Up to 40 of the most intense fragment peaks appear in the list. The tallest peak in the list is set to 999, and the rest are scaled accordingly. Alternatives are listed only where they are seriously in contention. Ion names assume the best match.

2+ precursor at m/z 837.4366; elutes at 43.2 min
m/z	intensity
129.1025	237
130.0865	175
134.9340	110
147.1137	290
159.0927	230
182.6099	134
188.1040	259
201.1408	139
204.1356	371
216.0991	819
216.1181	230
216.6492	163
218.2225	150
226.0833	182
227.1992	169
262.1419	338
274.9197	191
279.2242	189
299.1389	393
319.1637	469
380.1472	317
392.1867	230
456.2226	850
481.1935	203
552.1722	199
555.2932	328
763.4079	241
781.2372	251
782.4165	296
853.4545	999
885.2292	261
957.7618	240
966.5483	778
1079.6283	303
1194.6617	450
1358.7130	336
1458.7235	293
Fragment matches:
- 147.11: y1 +K
- 204.14: y2 +G
- 319.16: y3 +D
- 456.22: y4 +H
- 555.29: y5 +V
- 782.42: y7 +NI
- 853.45: y8 +A
- 966.55: y9 +I
- 1079.63: y10 +L
- 1194.66: y11 +D
- 216.10: b2 +NT
- 129.10: y1-18
- 130.09: y1-17
- 299.14: b3-18
- 188.10: a2
- 380.15: internal-TYD
- 392.19: internal-YDL
- 481.19: internal-TTYD
Likeliest peptide: NTTYDLIANIVHDGK - 0.99
PTMs: none; Calculated monoisotopic mass: 1672.8420 Da; Share of listed intensity explained: 66%; Bonds covered: 11 of 14; Observed mass: 1672.859 Da; Residues the ladder does not order: N1-T2, T3-Y4, N9-I10

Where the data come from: Enzyme: trypsin. Source instrument: Q Exactive.